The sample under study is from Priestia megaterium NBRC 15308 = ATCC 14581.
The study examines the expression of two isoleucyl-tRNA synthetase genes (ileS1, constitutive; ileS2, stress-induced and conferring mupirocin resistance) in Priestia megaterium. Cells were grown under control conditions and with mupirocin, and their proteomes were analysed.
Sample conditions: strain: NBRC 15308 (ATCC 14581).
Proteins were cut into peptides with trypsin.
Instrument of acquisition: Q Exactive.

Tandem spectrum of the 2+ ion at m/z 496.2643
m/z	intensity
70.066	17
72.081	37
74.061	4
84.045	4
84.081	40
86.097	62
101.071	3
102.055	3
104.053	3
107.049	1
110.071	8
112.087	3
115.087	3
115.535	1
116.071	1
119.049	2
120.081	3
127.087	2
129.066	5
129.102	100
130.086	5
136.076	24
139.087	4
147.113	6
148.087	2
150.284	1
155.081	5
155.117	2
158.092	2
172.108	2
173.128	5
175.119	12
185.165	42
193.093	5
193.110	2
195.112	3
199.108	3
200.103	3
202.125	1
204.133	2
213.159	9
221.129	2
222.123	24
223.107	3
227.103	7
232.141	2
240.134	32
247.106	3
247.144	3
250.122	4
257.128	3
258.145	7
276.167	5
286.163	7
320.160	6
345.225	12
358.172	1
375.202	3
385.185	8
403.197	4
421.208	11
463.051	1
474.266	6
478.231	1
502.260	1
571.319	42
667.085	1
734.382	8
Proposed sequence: EKYPELGR 99%
Modified residues: none
Molecular formula: C44H70N12O14
Explained intensity: 46%
Bonds covered: 6 of 7
Protein: Transketolase (tkt, A0A0B6ALW7)
Protein positions: 321-328
Species: Priestia megaterium
Neutral mass: 990.514 Da
Order not fixed by the main ion series: E1-K2
Peak identities:
m/z 70.066: imm P
m/z 84.045: imm E-H2O
m/z 84.081: imm K-NH3
m/z 86.097: imm L/I
m/z 102.055: a1
m/z 112.087: imm R-NH3
m/z 136.076: imm Y
m/z 158.092: y1-NH3
m/z 175.119: y1
m/z 232.141: y2
m/z 240.134: b2-H2O
m/z 258.145: b2
m/z 286.163: y5^2
m/z 345.225: y3
m/z 403.197: b3-H2O
m/z 421.208: b3
m/z 474.266: y4
m/z 571.319: y5
m/z 734.382: y6